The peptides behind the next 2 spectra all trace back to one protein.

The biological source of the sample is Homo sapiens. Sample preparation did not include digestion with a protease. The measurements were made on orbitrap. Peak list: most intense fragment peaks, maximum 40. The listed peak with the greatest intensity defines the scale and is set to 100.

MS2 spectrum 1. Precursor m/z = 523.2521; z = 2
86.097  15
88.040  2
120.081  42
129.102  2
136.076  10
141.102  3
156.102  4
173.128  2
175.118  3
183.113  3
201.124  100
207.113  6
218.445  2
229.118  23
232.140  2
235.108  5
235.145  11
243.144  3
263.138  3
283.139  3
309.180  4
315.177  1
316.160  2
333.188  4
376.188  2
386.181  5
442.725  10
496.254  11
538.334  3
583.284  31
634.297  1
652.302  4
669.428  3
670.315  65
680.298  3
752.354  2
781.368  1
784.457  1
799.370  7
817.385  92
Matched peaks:
175.118 y1+
232.140 y2+
333.188 y3+
496.254 y4+
583.284 y5+
670.315 y6+
817.385 y7+
229.118 b2+
376.188 b3+
315.177 y3-H2O+
316.160 y3-NH3+
283.139 y5-H2O++
652.302 y6-H2O+
799.370 y7-H2O+
88.040 a1+
201.124 a2+
207.113 int. FS-CO
235.108 int. FS
86.097 Imm-L/I
120.081 Imm-F
136.076 Imm-Y
Leading candidate: DIFSSYTGR [very high, 99%]

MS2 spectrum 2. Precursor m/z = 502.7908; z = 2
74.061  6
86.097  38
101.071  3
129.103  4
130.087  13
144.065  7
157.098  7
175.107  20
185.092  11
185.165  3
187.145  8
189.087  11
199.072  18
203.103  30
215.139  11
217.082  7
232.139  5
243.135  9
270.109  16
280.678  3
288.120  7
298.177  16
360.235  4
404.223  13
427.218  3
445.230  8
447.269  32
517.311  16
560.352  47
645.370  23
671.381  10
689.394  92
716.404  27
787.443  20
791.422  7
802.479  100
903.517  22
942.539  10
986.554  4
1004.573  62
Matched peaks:
232.139 y2+
360.235 y3+
447.269 y4+
560.352 y5+
280.678 y5++
689.394 y6+
802.479 y7+
903.517 y8+
203.103 b2+
445.230 b4+
671.381 y6-H2O+
185.092 b2-H2O+
298.177 b3-H2O+
427.218 b4-H2O+
74.061 a1+
175.107 a2+
1004.573 parent+
187.145 int. TI-CO
215.139 int. TI
243.135 int. IE
86.097 Imm-L/I
Leading candidate: TTIEISKGR [very high, 99%]
Likely co-fragmented peptide: DTAAQITQR (2+), giving b2+ 217.082, b3+ 288.120, y3+ 404.223, y4+ 517.311, y5+ 645.370, y6+ 716.404, y7+ 787.443

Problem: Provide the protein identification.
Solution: Multiple PDZ domain protein (MPDZ, O75970).